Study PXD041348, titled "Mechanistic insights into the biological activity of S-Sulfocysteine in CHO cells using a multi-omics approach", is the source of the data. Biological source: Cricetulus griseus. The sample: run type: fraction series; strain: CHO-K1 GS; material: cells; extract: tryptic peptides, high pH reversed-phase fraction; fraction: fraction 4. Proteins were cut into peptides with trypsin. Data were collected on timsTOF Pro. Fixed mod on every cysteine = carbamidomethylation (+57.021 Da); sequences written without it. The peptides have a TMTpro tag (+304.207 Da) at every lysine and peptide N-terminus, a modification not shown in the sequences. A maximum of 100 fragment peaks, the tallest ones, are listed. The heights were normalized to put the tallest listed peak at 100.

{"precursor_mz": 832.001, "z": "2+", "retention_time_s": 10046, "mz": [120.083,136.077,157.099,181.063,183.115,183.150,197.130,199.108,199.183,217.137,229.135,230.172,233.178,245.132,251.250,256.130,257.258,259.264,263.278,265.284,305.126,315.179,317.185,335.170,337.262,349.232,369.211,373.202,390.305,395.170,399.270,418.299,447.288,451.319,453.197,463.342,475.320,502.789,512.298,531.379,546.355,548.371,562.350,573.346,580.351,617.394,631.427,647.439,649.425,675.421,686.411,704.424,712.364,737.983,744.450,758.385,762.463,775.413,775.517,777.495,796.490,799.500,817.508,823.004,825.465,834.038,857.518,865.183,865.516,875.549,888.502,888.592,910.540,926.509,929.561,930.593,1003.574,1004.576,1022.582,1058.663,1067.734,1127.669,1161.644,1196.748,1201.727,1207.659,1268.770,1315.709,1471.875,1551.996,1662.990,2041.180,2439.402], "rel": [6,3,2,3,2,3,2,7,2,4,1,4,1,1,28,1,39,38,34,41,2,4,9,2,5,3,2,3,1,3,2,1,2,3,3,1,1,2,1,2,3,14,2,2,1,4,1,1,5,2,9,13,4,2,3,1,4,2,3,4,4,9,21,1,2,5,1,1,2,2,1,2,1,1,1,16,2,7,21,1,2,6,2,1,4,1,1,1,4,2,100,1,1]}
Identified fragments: 775.413 = y7, 888.502 = y8, 418.299 = b1, 531.379 = b2, 775.517 = b4, 888.592 = b5, 758.385 = y7-NH3, 390.305 = a1, 823.004 = parent-H2O 2+, 1662.990 = parent, 136.077 = immonium Y
Candidate: LLMLLPVGYPSR
Certainty: good, 90%
PTMs: only the fixed ones
Molecular formula: C72[13C]7H132N16[15N]2O18S
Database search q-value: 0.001
Protein: Iodotyrosine deiodinase 1 (Iyd, G3GU08)
Residues: 255-266
Order taken from the database: M3-L4, P6-R12